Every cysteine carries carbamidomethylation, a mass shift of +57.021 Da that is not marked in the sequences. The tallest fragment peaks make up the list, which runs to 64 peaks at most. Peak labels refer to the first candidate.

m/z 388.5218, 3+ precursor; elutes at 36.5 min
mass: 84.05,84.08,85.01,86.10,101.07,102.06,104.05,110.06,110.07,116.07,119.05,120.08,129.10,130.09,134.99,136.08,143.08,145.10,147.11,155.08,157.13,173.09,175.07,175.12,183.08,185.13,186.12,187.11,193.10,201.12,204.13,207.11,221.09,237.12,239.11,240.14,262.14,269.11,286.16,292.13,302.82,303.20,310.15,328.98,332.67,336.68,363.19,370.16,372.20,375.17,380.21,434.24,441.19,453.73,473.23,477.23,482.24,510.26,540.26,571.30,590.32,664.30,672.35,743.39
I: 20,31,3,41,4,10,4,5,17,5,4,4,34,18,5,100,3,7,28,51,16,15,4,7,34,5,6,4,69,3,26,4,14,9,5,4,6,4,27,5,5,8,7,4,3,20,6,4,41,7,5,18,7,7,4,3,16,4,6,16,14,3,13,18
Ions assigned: 84.05 E-H2O immonium | 84.08 K-NH3 immonium | 102.06 a1 | 104.05 M immonium | 110.07 H immonium | 129.10 y1-H2O | 130.09 y1-NH3 | 136.08 Y immonium | 147.11 y1 | 173.09 a2 | 183.08 b2-H2O | 186.12 y2-H2O | 187.11 y2-NH3 | 193.10 int(GY-CO) | 204.13 y2 | 221.09 int(GY) | 239.11 int(TH) | 269.11 int(HM) | 286.16 y5++ | 292.13 int(AGY) | 302.82 y8+++ | 303.20 y3 | 310.15 int(ATH) | 336.68 y6++ | 363.19 y7-H2O++ | 370.16 int(THM) | 372.20 y7++ | 434.24 y4 | 441.19 int(ATHM) | 453.73 y8++ | 473.23 y9-H2O++ | 482.24 y9++ | 571.30 y5 | 672.35 y6 | 743.39 y7
Ranked matches:
1. EAGYATHMVGK (confidence 99%)
Mods: none
Theoretical neutral mass: 1162.5441 Da
Error: -0.4 ppm
Intensity explained: 73%
Bonds covered: 9 of 10
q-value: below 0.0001
Protein's organism: Mus musculus
Residues the ladder does not order: E1-A2

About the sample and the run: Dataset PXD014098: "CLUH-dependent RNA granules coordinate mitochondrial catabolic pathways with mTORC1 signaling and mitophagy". Taxon: Mus musculus. The digesting enzyme was trypsin. Instrument: Q Exactive; fragmentation: HCD.